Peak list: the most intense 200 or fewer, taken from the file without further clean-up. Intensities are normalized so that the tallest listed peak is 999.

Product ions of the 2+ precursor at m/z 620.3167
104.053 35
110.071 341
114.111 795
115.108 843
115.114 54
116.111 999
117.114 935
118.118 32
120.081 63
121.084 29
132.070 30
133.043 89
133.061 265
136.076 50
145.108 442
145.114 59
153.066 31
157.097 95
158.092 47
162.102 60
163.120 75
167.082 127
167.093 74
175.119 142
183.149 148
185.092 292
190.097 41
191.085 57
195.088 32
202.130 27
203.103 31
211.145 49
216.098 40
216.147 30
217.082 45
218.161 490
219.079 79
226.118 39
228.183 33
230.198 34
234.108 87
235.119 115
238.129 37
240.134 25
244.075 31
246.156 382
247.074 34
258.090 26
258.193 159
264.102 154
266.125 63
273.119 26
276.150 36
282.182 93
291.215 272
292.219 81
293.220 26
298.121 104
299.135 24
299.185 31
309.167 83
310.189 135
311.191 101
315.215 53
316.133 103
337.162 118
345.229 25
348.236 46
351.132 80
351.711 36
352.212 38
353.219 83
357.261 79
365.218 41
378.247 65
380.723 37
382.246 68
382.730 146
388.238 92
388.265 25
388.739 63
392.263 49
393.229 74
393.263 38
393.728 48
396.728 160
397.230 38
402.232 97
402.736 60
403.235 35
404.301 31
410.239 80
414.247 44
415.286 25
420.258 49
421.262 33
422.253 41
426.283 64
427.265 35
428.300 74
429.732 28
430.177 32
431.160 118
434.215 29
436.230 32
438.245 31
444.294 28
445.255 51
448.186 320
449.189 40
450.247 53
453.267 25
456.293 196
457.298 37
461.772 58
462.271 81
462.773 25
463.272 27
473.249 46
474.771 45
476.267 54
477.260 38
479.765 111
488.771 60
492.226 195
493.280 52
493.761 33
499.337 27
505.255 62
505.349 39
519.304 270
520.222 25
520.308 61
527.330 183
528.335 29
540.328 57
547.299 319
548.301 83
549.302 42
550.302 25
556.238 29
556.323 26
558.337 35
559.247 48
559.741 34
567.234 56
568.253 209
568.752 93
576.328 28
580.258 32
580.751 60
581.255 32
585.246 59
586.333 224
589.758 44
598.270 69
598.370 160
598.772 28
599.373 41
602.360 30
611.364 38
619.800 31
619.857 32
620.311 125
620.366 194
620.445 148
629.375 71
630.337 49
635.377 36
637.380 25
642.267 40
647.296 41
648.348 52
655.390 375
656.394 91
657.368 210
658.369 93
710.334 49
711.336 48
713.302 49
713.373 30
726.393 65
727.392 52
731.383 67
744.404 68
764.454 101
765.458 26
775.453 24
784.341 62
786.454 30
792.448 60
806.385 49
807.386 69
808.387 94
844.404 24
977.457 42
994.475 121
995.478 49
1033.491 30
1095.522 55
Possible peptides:
#1 (+144.10)-TPIAAGHPSMN, probability 99%
PTMs: an iTRAQ 4-plex tag on the N-terminus; Calculated monoisotopic mass: 1238.6199 Da; Cleavages seen: 9 of 10; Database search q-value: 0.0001; From protein: Isocitrate dehydrogenase [NAD] subunit alpha, mitochondrial (Idh3a, Q9D6R2); Position in protein: 101-111; Organism: Mus musculus; Specificity: one end was not made by the enzyme
Labelled peaks: 116.111 reporter, 117.114 reporter, 115.108 reporter, 114.111 reporter, 218.161 a1, 145.108 tag ion, 246.156 b1, 655.390 b6, 110.071 imm(H), 448.186 y4, 547.299 internal PIAAGH, 133.061 y1, 456.293 b3, 527.330 b4, 396.728 b7^2+, 598.370 b5, 264.102 y2, 994.475 y10, 337.162 internal AAGH, 431.160 y4-NH3, 479.765 b9-H2O^2+, 298.121 internal PSM-H2O, 316.133 internal PSM, 764.454 a7, 282.182 internal PIA, 656.394 b6 M+1, 353.219 internal PIAA, 548.301 internal PIAAGH M+1, 410.239 internal PIAAG, 351.132 y3, 428.300 a3, 266.125 internal AGH, 784.341 y8, 488.771 b9^2+, 792.448 b7, 585.246 y5, 567.234 y5-H2O, 115.114 reporter, 315.215 a2, 445.255 b8^2+, 995.478 y10 M+1, 713.302 y7, 977.457 y10-NH3, 549.302 internal PIAAGH M+2, 599.373 b5 M+1, 449.189 y4 M+1, 642.267 y6, 397.230 b7^2+ M+1, 457.298 b3 M+1, 104.053 imm(M), 247.074 y2-NH3, 430.177 y4-H2O, 118.118 reporter M+1, 528.335 b4 M+1, 499.337 a4, 765.458 a7 M+1, 550.302 internal PIAAGH M+3, 637.380 b6-H2O

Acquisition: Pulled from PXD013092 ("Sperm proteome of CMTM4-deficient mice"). Organism: Mus musculus. Sample conditions: material: sperm; itraq mix: Cmtm4 knockout and wild type. The protease here was trypsin. Data acquired on Q Exactive.